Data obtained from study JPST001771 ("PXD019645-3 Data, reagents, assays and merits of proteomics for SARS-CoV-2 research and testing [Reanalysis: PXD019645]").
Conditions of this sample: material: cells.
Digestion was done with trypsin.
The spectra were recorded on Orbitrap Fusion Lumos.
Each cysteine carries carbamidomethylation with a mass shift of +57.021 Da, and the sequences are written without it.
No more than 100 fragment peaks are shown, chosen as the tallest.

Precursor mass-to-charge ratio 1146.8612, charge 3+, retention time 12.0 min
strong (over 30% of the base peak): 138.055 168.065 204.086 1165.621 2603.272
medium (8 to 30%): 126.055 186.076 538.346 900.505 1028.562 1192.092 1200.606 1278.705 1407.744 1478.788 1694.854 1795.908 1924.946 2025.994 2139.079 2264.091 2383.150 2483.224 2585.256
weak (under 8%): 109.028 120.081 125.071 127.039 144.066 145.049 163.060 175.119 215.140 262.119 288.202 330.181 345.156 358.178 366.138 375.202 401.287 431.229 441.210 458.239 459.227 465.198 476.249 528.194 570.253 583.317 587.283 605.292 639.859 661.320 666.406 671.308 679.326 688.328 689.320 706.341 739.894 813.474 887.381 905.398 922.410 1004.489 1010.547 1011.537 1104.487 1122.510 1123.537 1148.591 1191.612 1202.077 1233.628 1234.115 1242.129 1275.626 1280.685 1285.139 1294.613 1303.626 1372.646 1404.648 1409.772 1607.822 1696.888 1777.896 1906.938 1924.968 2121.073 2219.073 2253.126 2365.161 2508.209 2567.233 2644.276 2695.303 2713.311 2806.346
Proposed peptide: FNLTETSEAEIHQSFQHLLR plus an N-glycan near 1038 Da; its composition is open [fairly confident]
Precursor neutral mass: 3437.562 Da
Annotated peaks:
ion	m/z
y_1	175.119
y_2	288.202
y_3	401.287
y_4	538.346
y_5	666.406
y_6	813.474
y_7	900.505
y_8	1028.562
y_9	1165.621
y_9^2	583.317
y_10	1278.705
y_10^2	639.859
y_11	1407.744
y_12	1478.788
y_12^2	739.894
y_13	1607.822
y_14	1694.854
y_15	1795.908
y_16	1924.946
y_17	2025.994
y_18	2139.079
y_19	2253.126
b_2	262.119
b_3	375.202
b_4	476.249
b_5	605.292
b_6	706.341
b_8	922.410
b_12	1372.646
y_8-H2O	1010.547
y_8-NH3	1011.537
y_9-NH3	1148.591
y_15-H2O	1777.896
y_16-H2O	1906.938
y_17-H2O^2	1004.489
y_18-H2O	2121.073
b_3-NH3	358.178
b_4-H2O	458.239
b_4-NH3	459.227
b_5-H2O	587.283
b_6-H2O	688.328
b_6-NH3	689.320
b_8-NH3	905.398
b_10-H2O	1104.487
HexNAc fragment oxonium	138.055
HexNAc fragment oxonium	144.066
HexNAc-2H2O oxonium	168.065
HexNAc-H2O oxonium	186.076
HexNAc oxonium	204.086
HexHexNAc oxonium	366.138
Hex2HexNAc oxonium	528.194
Y0^2	1200.606
Y1	2603.272
Y2	2806.346
internal LT	215.140
imm F	120.081